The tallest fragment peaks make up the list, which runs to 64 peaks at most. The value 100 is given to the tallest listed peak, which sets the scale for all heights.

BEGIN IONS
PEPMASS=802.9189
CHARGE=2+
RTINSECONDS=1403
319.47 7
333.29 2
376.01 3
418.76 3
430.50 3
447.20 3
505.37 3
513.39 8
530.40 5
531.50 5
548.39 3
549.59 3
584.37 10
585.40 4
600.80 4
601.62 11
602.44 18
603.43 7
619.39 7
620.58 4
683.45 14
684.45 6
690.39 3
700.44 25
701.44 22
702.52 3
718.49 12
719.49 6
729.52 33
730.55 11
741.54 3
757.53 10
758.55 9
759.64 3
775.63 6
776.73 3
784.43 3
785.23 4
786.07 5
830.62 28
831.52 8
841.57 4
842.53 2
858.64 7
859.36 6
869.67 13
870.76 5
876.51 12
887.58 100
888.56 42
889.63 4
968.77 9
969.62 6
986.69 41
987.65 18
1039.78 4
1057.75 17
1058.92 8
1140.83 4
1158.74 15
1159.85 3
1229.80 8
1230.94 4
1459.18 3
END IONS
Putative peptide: NGGFATAVGTPDVVTAK [99%]
Modified residues: none; Formula: C70H113N19O24; Theoretical neutral mass: 1603.8206 Da; Precursor error: +1.7 ppm; Share of listed intensity explained: 73%; Bonds covered: 7 of 16; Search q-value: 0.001; Taxon: Streptomyces lividans; Neutral mass: 1603.823 Da
Identified fragments: 447.20 -> b5, 530.40 -> b6-H2O, 548.39 -> b6, 602.44 -> b7-NH3, 603.43 -> b7-NH3 13C, 619.39 -> b7, 700.44 -> b8-H2O, 718.49 -> b8, 719.49 -> b8 13C, 729.52 -> y7, 730.55 -> y7 13C, 757.53 -> b9-H2O, 775.63 -> b9, 776.73 -> b9 13C, 830.62 -> y8, 831.52 -> y8 13C, 858.64 -> b10-H2O, 869.67 -> y9-H2O, 870.76 -> y9-H2O 13C, 876.51 -> b10, 887.58 -> y9, 888.56 -> y9 13C, 986.69 -> y10, 987.65 -> y10 13C, 1039.78 -> y11-H2O, 1057.75 -> y11, 1058.92 -> y11 13C, 1140.83 -> y12-H2O, 1158.74 -> y12, 1159.85 -> y12 13C, 1229.80 -> y13, 1230.94 -> y13 13C

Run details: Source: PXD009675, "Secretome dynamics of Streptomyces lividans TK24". The sample comes from Streptomyces lividans TK24. The study follows how the secreted proteome of Streptomyces lividans TK24 changes with growth medium and growth phase. Cultures were grown in minimal medium, minimal medium with casamino acids, nutrient broth or phage medium. Culture supernatants were sampled in mid-log, late-log and stationary phase, with biological replicates. Digested with trypsin. Fragmentation technique: CID. Fragment tolerance: 0.5 m/z.